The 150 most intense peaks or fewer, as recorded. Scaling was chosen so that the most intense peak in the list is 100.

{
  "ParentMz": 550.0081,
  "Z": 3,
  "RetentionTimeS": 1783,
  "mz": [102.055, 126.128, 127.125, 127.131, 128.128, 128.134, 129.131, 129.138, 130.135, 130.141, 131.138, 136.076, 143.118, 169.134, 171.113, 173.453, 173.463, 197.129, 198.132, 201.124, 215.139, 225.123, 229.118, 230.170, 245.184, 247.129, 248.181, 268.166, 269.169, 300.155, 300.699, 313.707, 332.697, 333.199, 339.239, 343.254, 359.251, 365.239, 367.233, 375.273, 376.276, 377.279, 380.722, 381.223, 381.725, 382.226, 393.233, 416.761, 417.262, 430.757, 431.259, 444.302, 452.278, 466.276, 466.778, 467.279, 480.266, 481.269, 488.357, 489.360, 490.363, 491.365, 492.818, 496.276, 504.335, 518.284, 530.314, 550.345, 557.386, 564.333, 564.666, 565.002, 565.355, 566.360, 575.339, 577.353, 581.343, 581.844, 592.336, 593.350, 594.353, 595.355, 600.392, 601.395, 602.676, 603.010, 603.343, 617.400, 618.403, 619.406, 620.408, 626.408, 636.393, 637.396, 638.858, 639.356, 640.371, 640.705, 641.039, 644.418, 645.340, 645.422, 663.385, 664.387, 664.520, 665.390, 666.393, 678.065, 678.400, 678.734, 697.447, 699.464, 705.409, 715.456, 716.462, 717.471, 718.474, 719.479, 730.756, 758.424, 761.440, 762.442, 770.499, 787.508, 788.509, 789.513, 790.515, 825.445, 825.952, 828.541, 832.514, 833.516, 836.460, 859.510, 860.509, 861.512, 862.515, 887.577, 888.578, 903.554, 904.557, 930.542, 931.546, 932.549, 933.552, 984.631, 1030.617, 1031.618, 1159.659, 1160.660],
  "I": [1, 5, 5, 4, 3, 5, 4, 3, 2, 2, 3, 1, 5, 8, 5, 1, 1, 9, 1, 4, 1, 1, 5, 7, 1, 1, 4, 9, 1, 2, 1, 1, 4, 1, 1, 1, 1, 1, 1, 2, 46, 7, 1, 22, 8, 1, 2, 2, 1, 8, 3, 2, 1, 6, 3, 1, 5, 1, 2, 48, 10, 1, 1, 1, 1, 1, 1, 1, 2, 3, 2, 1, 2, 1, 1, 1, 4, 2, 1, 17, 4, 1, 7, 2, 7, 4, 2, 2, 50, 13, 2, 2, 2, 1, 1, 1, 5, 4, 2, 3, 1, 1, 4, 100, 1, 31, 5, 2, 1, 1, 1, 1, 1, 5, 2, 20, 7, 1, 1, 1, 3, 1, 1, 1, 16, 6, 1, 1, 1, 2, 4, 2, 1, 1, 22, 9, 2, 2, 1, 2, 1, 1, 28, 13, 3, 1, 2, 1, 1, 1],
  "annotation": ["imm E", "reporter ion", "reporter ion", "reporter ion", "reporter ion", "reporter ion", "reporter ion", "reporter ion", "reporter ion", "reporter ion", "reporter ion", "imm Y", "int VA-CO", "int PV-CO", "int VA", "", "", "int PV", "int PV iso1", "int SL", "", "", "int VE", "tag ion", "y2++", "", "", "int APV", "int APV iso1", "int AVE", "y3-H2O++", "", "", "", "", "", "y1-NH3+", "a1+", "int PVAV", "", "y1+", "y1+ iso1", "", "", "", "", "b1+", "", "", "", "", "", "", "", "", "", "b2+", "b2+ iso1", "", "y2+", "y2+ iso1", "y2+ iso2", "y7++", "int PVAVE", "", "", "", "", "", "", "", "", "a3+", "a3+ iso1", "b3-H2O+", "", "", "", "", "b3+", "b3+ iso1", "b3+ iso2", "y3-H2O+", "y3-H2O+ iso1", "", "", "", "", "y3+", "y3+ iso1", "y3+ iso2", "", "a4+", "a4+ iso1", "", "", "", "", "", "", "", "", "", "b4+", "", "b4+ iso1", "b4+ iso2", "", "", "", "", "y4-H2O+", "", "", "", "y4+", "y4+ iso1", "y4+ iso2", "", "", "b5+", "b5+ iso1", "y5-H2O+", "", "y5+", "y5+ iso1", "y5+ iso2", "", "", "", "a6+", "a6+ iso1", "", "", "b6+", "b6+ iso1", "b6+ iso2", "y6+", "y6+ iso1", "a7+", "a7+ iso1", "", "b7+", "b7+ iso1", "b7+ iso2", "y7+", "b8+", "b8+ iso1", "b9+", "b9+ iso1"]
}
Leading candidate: [TMT6plex]-YSLAPVAVELK[TMT6plex] (0.99)
Modifications: a TMT 6/10/11-plex tag on the N-terminus and a TMT 6/10/11-plex tag on K11; Bond coverage: 10 of 10; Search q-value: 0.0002; Protein's organism: Homo sapiens; Measured neutral mass: 1647.002 Da; Residues the ladder does not order: none

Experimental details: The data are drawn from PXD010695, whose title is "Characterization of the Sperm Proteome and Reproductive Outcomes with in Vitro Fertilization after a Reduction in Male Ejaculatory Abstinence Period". The sample was taken from Homo sapiens. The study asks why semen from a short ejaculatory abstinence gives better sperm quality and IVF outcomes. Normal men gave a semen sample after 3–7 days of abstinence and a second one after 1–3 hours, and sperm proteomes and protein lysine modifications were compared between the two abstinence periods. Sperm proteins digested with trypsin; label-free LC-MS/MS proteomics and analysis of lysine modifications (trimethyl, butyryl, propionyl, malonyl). Sample details: material: sperm from semen; clinical group: normal. The enzyme used for digestion was trypsin. Fragmentation was carried out by HCD, with Orbitrap Fusion as the instrument.